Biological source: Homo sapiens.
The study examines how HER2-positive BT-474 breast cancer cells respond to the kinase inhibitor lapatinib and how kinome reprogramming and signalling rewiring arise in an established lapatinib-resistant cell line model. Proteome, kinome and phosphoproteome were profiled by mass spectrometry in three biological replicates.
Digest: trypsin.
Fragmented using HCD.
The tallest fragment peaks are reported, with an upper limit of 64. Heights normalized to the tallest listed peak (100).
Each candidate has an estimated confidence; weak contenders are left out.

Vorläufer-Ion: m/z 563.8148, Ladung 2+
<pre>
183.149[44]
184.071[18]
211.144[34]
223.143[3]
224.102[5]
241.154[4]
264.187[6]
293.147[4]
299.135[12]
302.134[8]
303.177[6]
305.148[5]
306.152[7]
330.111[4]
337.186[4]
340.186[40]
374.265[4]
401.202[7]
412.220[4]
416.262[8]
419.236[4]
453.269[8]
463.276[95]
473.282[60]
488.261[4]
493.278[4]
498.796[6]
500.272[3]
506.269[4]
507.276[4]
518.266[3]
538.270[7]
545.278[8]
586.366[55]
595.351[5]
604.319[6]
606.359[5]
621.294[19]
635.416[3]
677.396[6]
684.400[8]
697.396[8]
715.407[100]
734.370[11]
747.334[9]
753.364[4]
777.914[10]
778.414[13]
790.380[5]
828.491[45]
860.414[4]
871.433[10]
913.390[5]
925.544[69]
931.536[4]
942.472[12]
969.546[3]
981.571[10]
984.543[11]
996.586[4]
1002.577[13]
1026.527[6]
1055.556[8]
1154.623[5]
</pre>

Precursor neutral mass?
1125.615 Da, found by subtracting 1.00728 from the m/z and multiplying the difference by 2.

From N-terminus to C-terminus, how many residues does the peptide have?
10 residues in total.

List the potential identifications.
(+43.01)-SAPLEIGLQR - confident, 99%

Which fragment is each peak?
y6 (715.41), y8++ (463.28), y8 (925.54), y4 (473.28), y5 (586.37), y7 (828.49), internal PL-CO (183.15), internal PLE (340.19), internal PL (211.14), b2-H2O (184.07), b3 (299.14), internal PLEI (453.27), y3 (416.26), y6-H2O (697.40), y2 (303.18), y9++ (498.80), b4 (412.22), y9 (996.59)

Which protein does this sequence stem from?
Parafibromin (CDC73, Q6P1J9), residues 111 to 120.